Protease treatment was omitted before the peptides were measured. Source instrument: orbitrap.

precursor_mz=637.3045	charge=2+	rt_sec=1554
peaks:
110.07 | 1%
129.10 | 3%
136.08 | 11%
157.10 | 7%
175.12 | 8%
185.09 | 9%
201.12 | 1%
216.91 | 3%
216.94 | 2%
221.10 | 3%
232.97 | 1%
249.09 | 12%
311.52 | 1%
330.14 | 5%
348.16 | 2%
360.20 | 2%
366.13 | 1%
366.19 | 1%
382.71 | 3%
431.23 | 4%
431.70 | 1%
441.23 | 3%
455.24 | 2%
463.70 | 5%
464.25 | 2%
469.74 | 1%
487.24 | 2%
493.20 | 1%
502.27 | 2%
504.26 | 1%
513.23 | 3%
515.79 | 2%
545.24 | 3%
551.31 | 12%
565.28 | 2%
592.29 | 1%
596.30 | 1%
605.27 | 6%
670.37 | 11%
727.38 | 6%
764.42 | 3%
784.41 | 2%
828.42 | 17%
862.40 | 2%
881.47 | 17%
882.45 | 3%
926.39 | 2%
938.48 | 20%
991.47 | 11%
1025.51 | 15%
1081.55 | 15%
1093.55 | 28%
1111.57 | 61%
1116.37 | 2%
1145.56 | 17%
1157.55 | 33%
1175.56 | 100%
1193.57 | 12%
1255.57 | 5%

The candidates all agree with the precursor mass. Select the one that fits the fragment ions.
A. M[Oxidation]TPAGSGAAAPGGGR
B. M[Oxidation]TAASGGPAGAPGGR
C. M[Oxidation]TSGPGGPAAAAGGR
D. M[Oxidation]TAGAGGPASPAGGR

M[Oxidation]TSGPGGPAAAAGGR, listed as C.

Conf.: very high, 99%
Ions assigned: [(175.12, "y1"), (360.20, "y4"), (431.23, "y5"), (502.27, "y6"), (670.37, "y8"), (727.38, "y9"), (784.41, "y10"), (881.47, "y11"), (441.23, "y11(2+)"), (938.48, "y12"), (469.74, "y12(2+)"), (1025.51, "y13"), (249.09, "b2"), (185.09, "b2-CH4SO"), (221.10, "a2")]